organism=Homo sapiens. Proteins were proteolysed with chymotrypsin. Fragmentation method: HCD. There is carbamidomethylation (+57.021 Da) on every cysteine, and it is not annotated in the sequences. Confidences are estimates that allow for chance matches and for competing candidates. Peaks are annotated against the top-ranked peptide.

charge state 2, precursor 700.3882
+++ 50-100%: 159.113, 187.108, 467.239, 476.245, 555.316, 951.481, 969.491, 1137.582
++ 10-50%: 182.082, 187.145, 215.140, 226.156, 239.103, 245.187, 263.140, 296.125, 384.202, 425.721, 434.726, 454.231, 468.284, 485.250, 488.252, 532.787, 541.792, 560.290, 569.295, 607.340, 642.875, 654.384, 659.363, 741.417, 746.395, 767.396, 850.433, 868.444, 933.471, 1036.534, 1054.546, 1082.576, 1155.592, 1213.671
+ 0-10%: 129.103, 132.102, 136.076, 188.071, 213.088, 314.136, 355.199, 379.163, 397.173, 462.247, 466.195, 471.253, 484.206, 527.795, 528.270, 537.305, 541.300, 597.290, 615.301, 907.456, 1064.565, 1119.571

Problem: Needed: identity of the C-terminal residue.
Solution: It is leucine or isoleucine (L/I).

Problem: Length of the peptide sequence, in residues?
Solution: 13 residues long.

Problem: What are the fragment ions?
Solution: 159.113 is a2, 1137.582 is b11-H2O, 187.108 is b2, 555.316 is internal PKEIS, 245.187 is y2, 569.295 is b11-H2O++, 1155.592 is b11, 1213.671 is y11, 741.417 is b7, 468.284 is internal PKEI, 654.384 is b6, 659.363 is y6, 607.340 is y11++, 1036.534 is b10-H2O, 746.395 is y7, 1054.546 is b10, 296.125 is internal PDT-H2O, 541.300 is b5, 528.270 is internal PDTTL, 314.136 is internal PDT, 132.102 is y1, 355.199 is internal PKE

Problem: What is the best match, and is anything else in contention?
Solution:
1. SVPKEISPDTTLL (confident)

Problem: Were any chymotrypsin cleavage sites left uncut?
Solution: Yes, 1: after L12.

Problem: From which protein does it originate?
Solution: Biglycan (BGN, P21810), residues 83 to 95.